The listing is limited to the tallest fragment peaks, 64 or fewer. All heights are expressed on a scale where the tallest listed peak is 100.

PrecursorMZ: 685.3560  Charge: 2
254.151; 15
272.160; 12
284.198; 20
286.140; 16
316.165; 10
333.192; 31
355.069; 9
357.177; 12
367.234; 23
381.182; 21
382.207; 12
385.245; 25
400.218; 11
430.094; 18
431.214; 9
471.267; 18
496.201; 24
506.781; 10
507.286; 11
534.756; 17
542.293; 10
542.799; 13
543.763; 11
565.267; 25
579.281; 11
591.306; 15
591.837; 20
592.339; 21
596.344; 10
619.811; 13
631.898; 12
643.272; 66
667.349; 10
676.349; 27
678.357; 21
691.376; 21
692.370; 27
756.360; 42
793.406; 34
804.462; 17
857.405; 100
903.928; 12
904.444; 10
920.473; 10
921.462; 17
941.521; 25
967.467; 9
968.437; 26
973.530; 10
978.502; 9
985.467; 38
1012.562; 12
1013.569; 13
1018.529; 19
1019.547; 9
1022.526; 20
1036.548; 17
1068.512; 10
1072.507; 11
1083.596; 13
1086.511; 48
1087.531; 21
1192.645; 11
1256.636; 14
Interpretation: LGLTQTIFDM[Oxidation]SK
Confidence: almost certain
Modifications: oxidation on M10; Theoretical neutral mass: 1368.6959 Da; Cleavages seen: 8 of 11; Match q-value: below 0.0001; Measured neutral mass: 1368.697 Da
Ion assignments: [(254.151, "internal GLT-H2O"), (272.160, "internal GLT"), (284.198, "b3+"), (367.234, "b4-H2O+"), (381.182, "y3+"), (385.245, "b4+"), (400.218, "internal GLTQ"), (496.201, "y4+"), (534.756, "y9-H2O++"), (543.763, "y9++"), (579.281, "y5-CH4SO+"), (591.306, "y10-H2O++"), (596.344, "b6-H2O+"), (619.811, "y11-H2O++"), (643.272, "y5+"), (676.349, "precursor-H2O++"), (756.360, "y6+"), (793.406, "y7-CH4SO+"), (857.405, "y7+"), (921.462, "y8-CH4SO+"), (967.467, "y8-H2O+"), (968.437, "y8-NH3+"), (985.467, "y8+"), (1068.512, "y9-H2O+"), (1086.511, "y9+"), (1256.636, "y11+")]
Looks chimeric with: ADVAAHITGTVWK (2+, m/z 684.87): b3+ 286.140, y2+ 333.192, b4+ 357.177, b7+ 678.357, y6+ 691.376, y7+ 804.462, y8+ 941.521, y9+ 1012.562, b11+ 1036.548, y10+ 1083.596

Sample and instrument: The digestion used trypsin. How were the spectra acquired? On Orbitrap Exploris 480, using HCD.